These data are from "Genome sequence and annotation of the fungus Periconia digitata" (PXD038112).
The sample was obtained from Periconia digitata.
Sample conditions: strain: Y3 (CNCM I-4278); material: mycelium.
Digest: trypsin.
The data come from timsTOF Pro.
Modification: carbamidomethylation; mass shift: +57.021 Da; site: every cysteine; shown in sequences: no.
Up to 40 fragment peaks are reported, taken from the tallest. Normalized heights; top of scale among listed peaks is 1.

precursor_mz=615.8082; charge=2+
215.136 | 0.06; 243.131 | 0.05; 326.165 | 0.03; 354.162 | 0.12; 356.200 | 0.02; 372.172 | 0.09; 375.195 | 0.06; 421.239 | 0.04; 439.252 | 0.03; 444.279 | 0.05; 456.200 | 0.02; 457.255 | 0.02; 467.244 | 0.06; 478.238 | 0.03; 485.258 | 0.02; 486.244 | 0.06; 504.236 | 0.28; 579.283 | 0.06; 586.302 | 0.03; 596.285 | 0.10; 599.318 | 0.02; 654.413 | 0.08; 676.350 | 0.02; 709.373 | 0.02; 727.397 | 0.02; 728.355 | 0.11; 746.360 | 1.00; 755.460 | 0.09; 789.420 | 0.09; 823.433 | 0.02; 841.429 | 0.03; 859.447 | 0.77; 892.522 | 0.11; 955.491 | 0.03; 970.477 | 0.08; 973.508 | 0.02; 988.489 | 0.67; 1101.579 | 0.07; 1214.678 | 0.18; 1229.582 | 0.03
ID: ELELELEEAR (0.99)
PTMs: none
Chemical formula: C52H87N13O21
Theoretical neutral mass: 1229.6139 Da
Precursor error: -9.8 ppm
Cleavages seen: 6 of 9
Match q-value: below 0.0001
Source protein: Coronin (PDIGIT_LOCUS10361, A0A9W4XX81)
Position in protein: 608-617
Organism: Periconia digitata
Stretches of unproven order: E5-L6, E8-R10
Peaks accounted for:
mz,ion
746.36,y6
859.45,y7
988.49,y8
504.24,y4
354.16,b3-H2O
728.36,y6-H2O
596.29,b5-H2O
372.17,b3
970.48,y8-H2O
1101.58,y9
467.24,b4-H2O
215.14,a2
375.20,y3
243.13,b2
841.43,y7-H2O
485.26,b4
599.32,y5-H2O
709.37,b6-H2O